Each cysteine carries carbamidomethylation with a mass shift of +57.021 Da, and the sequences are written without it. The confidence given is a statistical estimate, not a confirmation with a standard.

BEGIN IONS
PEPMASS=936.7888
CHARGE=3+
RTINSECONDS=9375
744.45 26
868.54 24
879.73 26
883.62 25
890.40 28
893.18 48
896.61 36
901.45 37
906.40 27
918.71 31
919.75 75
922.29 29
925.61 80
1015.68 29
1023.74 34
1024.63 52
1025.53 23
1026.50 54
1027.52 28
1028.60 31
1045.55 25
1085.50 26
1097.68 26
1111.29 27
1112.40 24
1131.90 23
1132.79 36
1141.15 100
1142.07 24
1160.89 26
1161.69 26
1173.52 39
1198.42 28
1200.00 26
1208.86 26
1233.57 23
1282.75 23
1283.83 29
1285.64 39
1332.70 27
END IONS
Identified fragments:
868.54 y7+
1026.50 y9+
1097.68 y10+
1198.42 y11+
1283.83 y24++
744.45 b7+
1173.52 b22++
1208.86 b23++
Peptide call: EIEVDSAPSVLEILDTAGTEQFASMR
How sure: high
Molecular formula: C120H194N30O45S | Theoretical neutral mass: 2807.3535 Da | Mass error: -3.2 ppm | Explained intensity: 18% | Order taken from the database: E1-I2, E3-A7, P8-D15, G18-T19, E20-F22, S24-R26

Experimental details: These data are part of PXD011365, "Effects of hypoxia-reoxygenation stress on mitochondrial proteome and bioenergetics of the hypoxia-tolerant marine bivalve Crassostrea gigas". The biological material was derived from Magallana gigas. Experimental condition: material: gill mitochondria; extract: phosphoprotein-enriched mitochondrial proteins. Digestion enzyme: trypsin. The peptide ions were fragmented by CID. Low-resolution MS/MS; allow 0.5 m/z on fragment masses.